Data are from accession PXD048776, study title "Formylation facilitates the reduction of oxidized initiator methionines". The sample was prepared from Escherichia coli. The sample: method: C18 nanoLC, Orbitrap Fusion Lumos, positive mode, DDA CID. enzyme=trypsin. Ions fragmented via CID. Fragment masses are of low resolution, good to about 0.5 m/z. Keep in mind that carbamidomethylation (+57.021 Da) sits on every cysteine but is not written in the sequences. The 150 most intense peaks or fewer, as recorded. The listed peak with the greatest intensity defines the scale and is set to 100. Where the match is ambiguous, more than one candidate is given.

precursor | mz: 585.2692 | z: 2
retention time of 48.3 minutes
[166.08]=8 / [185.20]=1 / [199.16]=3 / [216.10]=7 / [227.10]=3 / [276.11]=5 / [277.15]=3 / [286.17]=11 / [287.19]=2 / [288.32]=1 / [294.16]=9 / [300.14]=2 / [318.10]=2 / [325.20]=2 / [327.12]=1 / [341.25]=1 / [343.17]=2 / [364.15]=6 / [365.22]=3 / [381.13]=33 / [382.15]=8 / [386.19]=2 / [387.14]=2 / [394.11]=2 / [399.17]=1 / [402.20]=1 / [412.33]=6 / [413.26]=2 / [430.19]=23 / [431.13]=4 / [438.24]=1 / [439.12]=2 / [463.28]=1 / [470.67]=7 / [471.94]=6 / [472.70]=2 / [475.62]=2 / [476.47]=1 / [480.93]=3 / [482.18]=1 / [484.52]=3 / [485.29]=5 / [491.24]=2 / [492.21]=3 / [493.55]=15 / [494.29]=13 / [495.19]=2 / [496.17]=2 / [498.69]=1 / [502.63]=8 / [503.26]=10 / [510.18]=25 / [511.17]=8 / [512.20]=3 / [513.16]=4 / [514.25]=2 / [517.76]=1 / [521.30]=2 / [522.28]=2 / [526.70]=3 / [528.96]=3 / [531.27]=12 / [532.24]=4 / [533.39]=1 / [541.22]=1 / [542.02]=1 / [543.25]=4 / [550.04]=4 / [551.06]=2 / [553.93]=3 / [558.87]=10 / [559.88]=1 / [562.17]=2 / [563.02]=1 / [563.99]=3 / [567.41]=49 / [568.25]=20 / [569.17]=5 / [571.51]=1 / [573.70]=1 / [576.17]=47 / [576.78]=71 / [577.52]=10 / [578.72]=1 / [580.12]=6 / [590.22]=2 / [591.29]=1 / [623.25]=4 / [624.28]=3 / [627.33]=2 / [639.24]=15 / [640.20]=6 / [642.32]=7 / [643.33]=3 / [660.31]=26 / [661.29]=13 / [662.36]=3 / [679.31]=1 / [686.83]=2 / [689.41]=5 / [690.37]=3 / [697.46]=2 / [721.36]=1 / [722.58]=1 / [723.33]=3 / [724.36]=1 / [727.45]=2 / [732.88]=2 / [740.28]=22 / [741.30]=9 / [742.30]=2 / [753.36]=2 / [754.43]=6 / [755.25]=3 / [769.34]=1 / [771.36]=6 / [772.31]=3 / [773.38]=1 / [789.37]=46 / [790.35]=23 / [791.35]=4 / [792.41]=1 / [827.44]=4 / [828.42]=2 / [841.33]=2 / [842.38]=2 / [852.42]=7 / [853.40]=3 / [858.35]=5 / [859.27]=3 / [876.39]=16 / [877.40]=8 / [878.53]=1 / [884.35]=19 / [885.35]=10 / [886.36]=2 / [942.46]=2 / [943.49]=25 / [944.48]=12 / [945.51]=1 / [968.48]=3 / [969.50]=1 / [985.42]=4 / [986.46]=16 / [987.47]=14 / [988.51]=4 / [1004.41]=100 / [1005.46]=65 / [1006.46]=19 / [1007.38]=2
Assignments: 166.08 = y1; 294.16 = y2; 381.13 = y3; 510.18 = y4; 639.24 = y5; 740.28 = y6; 884.35 = y8; 985.42 = y9; 286.17 = b3; 430.19 = b5; 531.27 = b6; 660.31 = b7; 789.37 = b8; 876.39 = b9; 1004.41 = b10; 276.11 = y2-H2O; 364.15 = y3-NH3; 492.21 = y4-H2O; 325.20 = b4-H2O; 513.16 = b6-H2O; 642.32 = b7-H2O; 771.36 = b8-H2O; 858.35 = b9-H2O; 986.46 = b10-H2O; 503.26 = a6; 576.17 = precursor-H2O++; 382.15 = y3 M+1; 431.13 = b5 M+1; 511.17 = y4 M+1; 532.24 = b6 M+1; 640.20 = y5 M+1; 643.33 = b7-H2O M+1; 661.29 = b7 M+1; 741.30 = y6 M+1; 772.31 = b8-H2O M+1; 790.35 = b8 M+1; 859.27 = b9-H2O M+1; 877.40 = b9 M+1; 885.35 = y8 M+1; 1005.46 = b10 M+1
Leading candidate: ALTGSTEESQF (high, 99%)
Chemical formula: C49H76N12O21; Precursor error: -0.8 ppm; Backbone bonds with an ion: 8 of 10; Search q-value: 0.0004; Source protein: Isocitrate lyase (aceA, P0A9G6); Neutral mass: 1168.524 Da; Peptide ends: one end was not made by the enzyme